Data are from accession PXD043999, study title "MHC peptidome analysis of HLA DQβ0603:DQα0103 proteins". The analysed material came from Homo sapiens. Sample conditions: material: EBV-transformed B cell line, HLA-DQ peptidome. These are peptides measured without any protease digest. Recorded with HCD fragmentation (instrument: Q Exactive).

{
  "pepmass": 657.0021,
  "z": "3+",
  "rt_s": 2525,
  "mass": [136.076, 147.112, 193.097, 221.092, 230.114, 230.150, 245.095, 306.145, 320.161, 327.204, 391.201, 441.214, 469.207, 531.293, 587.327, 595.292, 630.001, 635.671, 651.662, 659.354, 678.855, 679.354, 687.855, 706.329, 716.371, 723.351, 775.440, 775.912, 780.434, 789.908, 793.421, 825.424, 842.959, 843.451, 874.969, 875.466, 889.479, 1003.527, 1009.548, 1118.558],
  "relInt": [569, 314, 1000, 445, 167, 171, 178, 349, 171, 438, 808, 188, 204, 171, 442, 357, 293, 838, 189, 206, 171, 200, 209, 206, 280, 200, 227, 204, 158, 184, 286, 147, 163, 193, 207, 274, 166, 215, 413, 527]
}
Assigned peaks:
  147.11 y1 +K
  391.20 y3 +PM[+15.9949]
  595.29 y5 +GF
  723.35 y6 +Q
  825.42 y15^2
  874.97 y16^2 +V
  221.09 b2 +GY
  320.16 b3 +V
  775.44 b7
  889.48 b9 +GG
  1003.53 b10 +N
  1118.56 b11 +D
  687.86 b13^2 +KQ
  716.37 b14^2 +G
  789.91 b15^2 +F
  230.15 y2-CH4SO
  327.20 y3-CH4SO
  531.29 y5-CH4SO
  659.35 y6-CH4SO
  706.33 y6-NH3
  793.42 y15-CH4SO^2
  842.96 y16-CH4SO^2
  678.86 b13-H2O^2
  679.35 b13-NH3^2
  193.10 a2
  635.67 parent-CH4SO^3
  245.10 internal PM[+15.9949]
  136.08 imm(Y)
  875.47 y16^2 iso1
Peptide: GYVVRISGGNDKQGFPM[+15.9949]K
ID confidence: very high
Elemental formula: C86H137N25O26S
Monoisotopic mass: 1967.9887 Da
Mass error: -2.2 ppm
Organism: Homo sapiens